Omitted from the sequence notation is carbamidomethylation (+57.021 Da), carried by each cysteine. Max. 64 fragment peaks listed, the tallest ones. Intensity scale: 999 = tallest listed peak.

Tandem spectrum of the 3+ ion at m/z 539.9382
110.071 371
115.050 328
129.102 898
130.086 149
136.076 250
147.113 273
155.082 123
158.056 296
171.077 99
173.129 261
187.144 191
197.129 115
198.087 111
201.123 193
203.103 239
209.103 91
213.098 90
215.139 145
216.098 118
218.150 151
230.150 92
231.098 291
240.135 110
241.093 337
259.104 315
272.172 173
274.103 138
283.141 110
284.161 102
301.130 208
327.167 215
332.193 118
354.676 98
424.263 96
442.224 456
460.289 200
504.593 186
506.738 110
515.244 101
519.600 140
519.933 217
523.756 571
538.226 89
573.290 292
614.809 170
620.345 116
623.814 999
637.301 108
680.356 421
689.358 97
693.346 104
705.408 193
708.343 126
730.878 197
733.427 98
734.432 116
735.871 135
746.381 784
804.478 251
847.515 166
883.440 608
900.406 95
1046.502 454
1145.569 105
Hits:
* [+42.0106]-NTLTVYHGNDKNAK selected as M+1 (60%)
* [+42.0106]-N[+0.9840]TLTVYHGNDKNAK (30%)
Observed mass: 1616.793 Da (M+1 peak)
Labelled peaks (best match): 110.07 [H immonium], 129.10 [y1-H2O], 130.09 [y1-NH3], 136.08 [Y immonium], 147.11 [y1], 187.14 [int. TL-CO], 197.13 [int. TL-H2O], 201.12 [y2-NH3], 215.14 [int. TL], 218.15 [y2], 301.13 [int. YH], 332.19 [y3], 442.22 [y8++], 460.29 [y4], 515.24 [y9-NH3++], 523.76 [y9++], 573.29 [y10++], 614.81 [y11-H2O++], 623.81 [y11++], 680.36 [y12++], 689.36 [y6], 730.88 [y13++], 746.38 [y7], 883.44 [y8], 1046.50 [y9], 1145.57 [y10]

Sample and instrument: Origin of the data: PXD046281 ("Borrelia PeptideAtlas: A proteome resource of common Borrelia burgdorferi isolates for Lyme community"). The biological material was derived from Borreliella burgdorferi. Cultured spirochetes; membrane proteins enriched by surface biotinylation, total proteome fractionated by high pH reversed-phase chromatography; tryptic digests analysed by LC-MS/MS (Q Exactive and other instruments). Sample conditions: run type: fraction series; strain: B31-5A4; extract: total proteome, high pH reversed-phase fractionation; fraction: fraction 14.